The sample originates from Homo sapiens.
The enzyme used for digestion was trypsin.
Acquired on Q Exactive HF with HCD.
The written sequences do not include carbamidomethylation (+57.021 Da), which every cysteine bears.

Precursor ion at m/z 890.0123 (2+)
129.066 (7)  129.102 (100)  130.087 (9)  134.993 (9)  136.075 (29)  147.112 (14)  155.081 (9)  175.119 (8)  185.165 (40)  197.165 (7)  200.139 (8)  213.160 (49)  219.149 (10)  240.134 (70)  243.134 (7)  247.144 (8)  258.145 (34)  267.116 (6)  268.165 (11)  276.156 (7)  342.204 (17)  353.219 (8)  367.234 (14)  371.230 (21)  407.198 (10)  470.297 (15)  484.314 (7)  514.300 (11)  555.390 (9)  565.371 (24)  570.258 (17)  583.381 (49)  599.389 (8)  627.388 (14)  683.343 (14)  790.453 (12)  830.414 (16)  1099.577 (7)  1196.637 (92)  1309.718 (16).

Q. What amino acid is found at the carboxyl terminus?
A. Residue: lysine (K).

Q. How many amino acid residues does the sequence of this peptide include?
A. The peptide is 15 residues long.

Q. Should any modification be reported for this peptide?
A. Negative.

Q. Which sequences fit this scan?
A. VLEKLPGLVFLYMEK 0.99

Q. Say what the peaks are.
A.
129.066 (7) [unassigned]  129.102 (100) [y1-H2O]  130.087 (9) [y1-NH3]  134.993 (9) [unassigned]  136.075 (29) [immonium Y]  147.112 (14) [y1]  155.081 (9) [int PG]  175.119 (8) [unassigned]  185.165 (40) [a2]  197.165 (7) [unassigned]  200.139 (8) [unassigned]  213.160 (49) [b2]  219.149 (10) [int VF-CO]  240.134 (70) [unassigned]  243.134 (7) [int LE]  247.144 (8) [int VF]  258.145 (34) [y2-H2O]  267.116 (6) [unassigned]  268.165 (11) [int LPG]  276.156 (7) [y2]  342.204 (17) [b3]  353.219 (8) [int LEK-H2O]  367.234 (14) [int PGLV]  371.230 (21) [int LEK]  407.198 (10) [y3]  470.297 (15) [b4]  484.314 (7) [int LEKL]  514.300 (11) [int PGLVF]  555.390 (9) [unassigned]  565.371 (24) [b5-H2O]  570.258 (17) [y4]  583.381 (49) [b5]  599.389 (8) [unassigned]  627.388 (14) [int PGLVFL]  683.343 (14) [y5]  790.453 (12) [unassigned]  830.414 (16) [y6]  1099.577 (7) [y9]  1196.637 (92) [y10]  1309.718 (16) [y11].

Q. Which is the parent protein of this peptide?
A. Prolargin (PRELP, P51888), residues 145 to 159.

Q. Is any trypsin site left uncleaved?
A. The chain stayed uncut after K4, which makes 1.

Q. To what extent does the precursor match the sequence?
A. Calculated m/z 890.0099 implies an error of +2.7 ppm.